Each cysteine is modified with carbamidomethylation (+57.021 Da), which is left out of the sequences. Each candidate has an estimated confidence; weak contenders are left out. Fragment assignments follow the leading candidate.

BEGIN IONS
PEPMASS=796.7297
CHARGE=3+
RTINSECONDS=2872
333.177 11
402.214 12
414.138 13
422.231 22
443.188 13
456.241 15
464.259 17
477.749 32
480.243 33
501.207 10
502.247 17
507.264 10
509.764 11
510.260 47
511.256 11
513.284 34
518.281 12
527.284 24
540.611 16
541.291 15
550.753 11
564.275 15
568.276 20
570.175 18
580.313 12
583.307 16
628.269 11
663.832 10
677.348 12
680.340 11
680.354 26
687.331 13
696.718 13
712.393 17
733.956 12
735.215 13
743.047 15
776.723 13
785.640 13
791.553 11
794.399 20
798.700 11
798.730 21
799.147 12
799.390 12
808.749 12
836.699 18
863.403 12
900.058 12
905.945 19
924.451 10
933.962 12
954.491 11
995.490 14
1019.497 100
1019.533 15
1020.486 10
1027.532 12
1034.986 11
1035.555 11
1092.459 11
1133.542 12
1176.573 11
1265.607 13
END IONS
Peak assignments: y3 at 333.177, b9 2+ at 477.749, y4 at 480.243, y9 2+ at 510.260, b10-H2O 2+ at 518.281, b10 2+ at 527.284, b6 at 541.291, y6 at 680.354, b7 at 712.393, y7 at 794.399, y16 2+ at 924.451, b9 at 954.491, y18 2+ at 995.490, b19-H2O 2+ at 1019.497, b10-H2O at 1035.555, y10 at 1133.542
Putative IDs:
  LIGDAAK(+43.01)NQVAMNPQNTVFDAK - 90%
Mods: carbamylation on K7 | Molecular formula: C102H166N30O34S | Bonds covered: 11 of 21 | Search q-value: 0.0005 | Neutral mass: 2387.167 Da

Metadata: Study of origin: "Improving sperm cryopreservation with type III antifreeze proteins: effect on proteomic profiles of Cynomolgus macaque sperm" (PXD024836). The sample: organism: Macaca fascicularis; material: sperm. Protease: trypsin. Data were collected on timsTOF Pro.